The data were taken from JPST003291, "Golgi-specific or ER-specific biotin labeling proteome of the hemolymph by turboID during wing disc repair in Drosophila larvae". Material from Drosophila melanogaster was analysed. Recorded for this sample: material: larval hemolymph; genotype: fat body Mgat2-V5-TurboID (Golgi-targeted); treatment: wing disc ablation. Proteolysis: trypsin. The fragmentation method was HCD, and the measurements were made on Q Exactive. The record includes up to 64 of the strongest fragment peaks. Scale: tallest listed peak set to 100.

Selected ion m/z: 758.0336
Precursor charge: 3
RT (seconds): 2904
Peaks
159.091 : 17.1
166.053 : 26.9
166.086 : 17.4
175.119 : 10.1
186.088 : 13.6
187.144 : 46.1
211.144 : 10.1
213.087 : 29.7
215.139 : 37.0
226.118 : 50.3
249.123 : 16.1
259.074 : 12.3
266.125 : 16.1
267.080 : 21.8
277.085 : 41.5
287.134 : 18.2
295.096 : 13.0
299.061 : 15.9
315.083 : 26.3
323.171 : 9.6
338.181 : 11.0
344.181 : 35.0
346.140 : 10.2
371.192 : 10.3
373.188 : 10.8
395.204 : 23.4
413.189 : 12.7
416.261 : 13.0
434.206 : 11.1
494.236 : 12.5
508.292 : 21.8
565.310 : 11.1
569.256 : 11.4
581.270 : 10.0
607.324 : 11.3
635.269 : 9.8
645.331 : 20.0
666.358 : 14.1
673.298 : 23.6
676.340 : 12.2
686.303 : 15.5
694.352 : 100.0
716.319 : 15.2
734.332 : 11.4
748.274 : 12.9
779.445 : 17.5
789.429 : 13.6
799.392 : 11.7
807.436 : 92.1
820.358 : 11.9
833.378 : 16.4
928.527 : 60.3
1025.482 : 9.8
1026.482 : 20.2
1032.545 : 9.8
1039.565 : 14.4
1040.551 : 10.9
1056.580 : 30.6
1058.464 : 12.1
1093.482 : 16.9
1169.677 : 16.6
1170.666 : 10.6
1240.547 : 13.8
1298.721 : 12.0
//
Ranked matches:
* LSHGLGEIPQFSWFHQIEM[Oxidation] - 0.99
Mods: oxidation on M19
Elemental formula: C105H150N26O29S
Monoisotopic mass: 2271.0783 Da
Explained intensity: 42%
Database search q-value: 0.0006
Protein match: Larval serum protein 1 alpha chain (Lsp1alpha, P11995)
Taxon: Drosophila melanogaster
Neutral mass: 2271.079 Da
Specificity: one end was not made by the enzyme
Order not shown by the fragments: L1-H3, P9-Q10, S12-W13, H15-I17
Annotation:
ion	m/z
b7	694.352
b8	807.436
y2-H2O	277.085
y3-CH4SO	344.181
y1	166.053
y5	673.298
b4	395.204
b5	508.292
a8	779.445
Imm-W	159.091
y8	1093.482
a7	666.358
y9	1240.547
b8-H2O	789.429
y2	295.096
b7-H2O	676.340
y6	820.358
b6	565.310
b3	338.181
int. PQF	373.188
int. QIE	371.192
b10	1032.545